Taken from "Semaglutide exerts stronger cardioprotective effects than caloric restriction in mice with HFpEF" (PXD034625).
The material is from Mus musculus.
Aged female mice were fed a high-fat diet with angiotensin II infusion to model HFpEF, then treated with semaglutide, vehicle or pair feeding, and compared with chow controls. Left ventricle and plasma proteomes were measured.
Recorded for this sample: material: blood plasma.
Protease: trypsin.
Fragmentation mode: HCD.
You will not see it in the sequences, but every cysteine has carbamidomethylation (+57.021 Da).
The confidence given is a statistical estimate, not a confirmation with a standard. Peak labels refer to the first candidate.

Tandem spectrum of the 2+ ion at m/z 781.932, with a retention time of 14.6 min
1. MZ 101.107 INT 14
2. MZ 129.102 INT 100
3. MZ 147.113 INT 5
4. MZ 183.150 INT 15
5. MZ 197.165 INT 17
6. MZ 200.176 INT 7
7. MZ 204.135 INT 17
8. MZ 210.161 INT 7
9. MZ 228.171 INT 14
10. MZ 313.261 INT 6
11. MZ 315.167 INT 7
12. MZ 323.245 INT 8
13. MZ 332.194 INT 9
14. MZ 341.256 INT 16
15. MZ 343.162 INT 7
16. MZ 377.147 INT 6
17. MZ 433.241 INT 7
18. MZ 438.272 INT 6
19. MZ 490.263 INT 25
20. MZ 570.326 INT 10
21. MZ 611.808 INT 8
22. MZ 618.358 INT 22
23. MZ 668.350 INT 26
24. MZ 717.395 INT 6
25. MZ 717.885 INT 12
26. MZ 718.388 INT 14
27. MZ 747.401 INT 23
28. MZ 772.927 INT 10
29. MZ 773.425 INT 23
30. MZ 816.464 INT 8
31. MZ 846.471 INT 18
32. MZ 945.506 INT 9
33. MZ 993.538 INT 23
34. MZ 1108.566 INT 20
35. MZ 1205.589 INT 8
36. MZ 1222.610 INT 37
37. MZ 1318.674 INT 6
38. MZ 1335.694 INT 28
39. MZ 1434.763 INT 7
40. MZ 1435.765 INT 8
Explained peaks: y1 +K 147.113; y2 +G 204.135; y3 +Q 332.194; y4 +T 433.241; y5 +G 490.263; y6 +K 618.358; y7 +E 747.401; y8 +V 846.471; y9 +F 993.538; y10 +D 1108.566; y11 +N 1222.610; y11^2 611.808; y12 +I 1335.694; y12^2 668.350; y13 +V 1434.763; y13^2 717.885; b2 +KV 228.171; b3 +I 341.256; b5 +ND 570.326; b6 +F 717.395; b7 +V 816.464; b8 +E 945.506; y1-H2O 129.102; y3-NH3 315.167; y11-NH3 1205.589; y12-NH3 1318.674; b2-H2O 210.161; b3-H2O 323.245; b4-NH3 438.272; a1 101.107; a2 200.176; a3 313.261; p-H2O^2 772.927; p-NH3^2 773.425; internal IND 343.162; internal NDF 377.147; y13^2 M+1 718.388; y13 M+1 1435.765
Likeliest peptide: KVINDFVEKGTQGK
Probability: 99%
Monoisotopic mass: 1561.8464 Da
Intensity explained: 95%
Bond coverage: 13 of 13
Measured neutral mass: 1561.849 Da
Order not fixed by the main ion series: none